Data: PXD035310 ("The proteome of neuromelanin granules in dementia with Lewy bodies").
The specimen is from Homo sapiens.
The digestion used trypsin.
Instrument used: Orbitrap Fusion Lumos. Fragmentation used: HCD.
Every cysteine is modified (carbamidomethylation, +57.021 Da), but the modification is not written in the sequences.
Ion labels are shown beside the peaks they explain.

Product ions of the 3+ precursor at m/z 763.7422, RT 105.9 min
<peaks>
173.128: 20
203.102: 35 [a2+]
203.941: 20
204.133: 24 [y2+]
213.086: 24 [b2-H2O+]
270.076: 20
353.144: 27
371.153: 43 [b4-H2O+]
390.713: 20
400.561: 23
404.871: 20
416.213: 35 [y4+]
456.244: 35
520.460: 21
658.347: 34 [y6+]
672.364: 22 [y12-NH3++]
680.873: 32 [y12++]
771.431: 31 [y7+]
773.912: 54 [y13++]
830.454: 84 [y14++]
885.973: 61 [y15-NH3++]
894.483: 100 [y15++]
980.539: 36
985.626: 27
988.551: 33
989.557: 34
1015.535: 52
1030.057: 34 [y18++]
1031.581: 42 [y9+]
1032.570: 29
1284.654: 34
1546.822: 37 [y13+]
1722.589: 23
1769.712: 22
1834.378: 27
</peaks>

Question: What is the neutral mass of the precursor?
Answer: Evaluating 3 × (m/z − 1.00728) gives 2288.205 Da.

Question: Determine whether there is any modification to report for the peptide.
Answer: The answer is no.

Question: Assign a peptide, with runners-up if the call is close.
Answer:
  ETTGIQIWSEIFLINKPDGK 0.99

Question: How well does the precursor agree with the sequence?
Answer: The theoretical value, m/z 763.7424, yields a relative error of -0.2 ppm.

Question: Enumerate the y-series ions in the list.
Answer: y2, y4, y6, y7, y9, y12, y13, y14, y15 and y18.

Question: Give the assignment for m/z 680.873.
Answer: The peak at m/z 680.873 belongs to y12++, i.e. the last 12 residues (SEIFLINKPDGK), charge 2+.